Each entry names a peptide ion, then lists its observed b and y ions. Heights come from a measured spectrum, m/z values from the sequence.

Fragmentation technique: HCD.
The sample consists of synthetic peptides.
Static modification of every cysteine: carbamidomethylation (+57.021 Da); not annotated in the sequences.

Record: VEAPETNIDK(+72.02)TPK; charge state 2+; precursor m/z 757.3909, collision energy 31
147.113	10	y1+
229.118	100	b2+
244.166	31	y2+
300.155	29	b3+
345.213	14	y3+
397.208	1	b4+
545.329	17	y4+
607.817	77	y10++
643.335	22	y11++
660.356	18	y5+
741.341	3	b7+
773.440	13	y6+
854.425	1	b8+
887.483	22	y7+
988.531	36	y8+
1117.573	15	y9+
1214.626	45	y10+
1285.663	11	y11+
1414.706	2	y12+

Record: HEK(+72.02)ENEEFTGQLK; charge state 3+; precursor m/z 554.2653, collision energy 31
147.113	100	y1+
260.197	19	y2+
267.109	46	b2+
347.200	2	y6++
355.659	3	b5++
420.180	26	b6++
467.225	32	b3+
533.264	2	y9++
546.325	69	y5+
558.236	13	b8++
596.267	60	b4+
597.786	3	y10++
608.759	3	b9++
693.393	85	y6+
710.310	27	b5+
822.436	27	y7+
839.353	46	b6+
968.396	35	b7+
1065.521	2	y9+
1115.464	2	b8+

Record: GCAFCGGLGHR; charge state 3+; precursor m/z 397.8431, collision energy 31
175.119	34	y1+
218.059	38	b2+
241.645	6	y4++
270.156	9	y5++
289.096	6	b3+
298.667	7	y6++
312.178	8	y2+
369.199	51	y3+
378.682	59	y7++
436.165	1	b4+
452.216	35	y8++
482.283	15	y4+
487.735	22	y9++
539.305	17	y5+
596.196	1	b5+
596.326	100	y6+
653.217	3	b6+
710.238	1	b7+
756.357	52	y7+
903.425	1	y8+

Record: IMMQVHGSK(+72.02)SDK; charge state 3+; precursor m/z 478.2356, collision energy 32
147.113	92	y1+
245.132	23	b2+
262.140	6	y2+
349.172	11	y3+
370.683	1	b6++
415.704	15	y7++
465.238	20	y8++
529.267	11	y9++
549.288	8	y4+
586.284	1	b10++
594.788	100	y10++
603.299	1	b5+
636.320	7	y5+
660.308	87	y11++
693.341	41	y6+
830.400	62	y7+
929.469	25	y8+
1057.527	4	y9+
1188.568	1	y10+

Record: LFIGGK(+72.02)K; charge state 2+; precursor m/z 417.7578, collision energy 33
147.113	8	y1+
261.160	22	b2+
347.229	78	y2+
461.272	57	y4+
574.356	100	y5+
721.424	2	y6+

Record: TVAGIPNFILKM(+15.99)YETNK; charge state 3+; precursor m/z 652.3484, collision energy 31
147.113	100	y1+
201.123	29	b2+
261.156	4	y2+
329.182	9	b4+
401.176	2	y6++
442.266	7	b5+
465.223	11	y7++
491.246	2	y4+
651.842	7	y10++
708.863	2	y11++
757.390	10	y12++
797.421	2	b14++
800.430	3	b8+
801.345	3	y6+
813.932	8	y13++
842.442	5	y14++
1026.598	1	b10+
1302.676	9	y10+
1416.719	10	y11+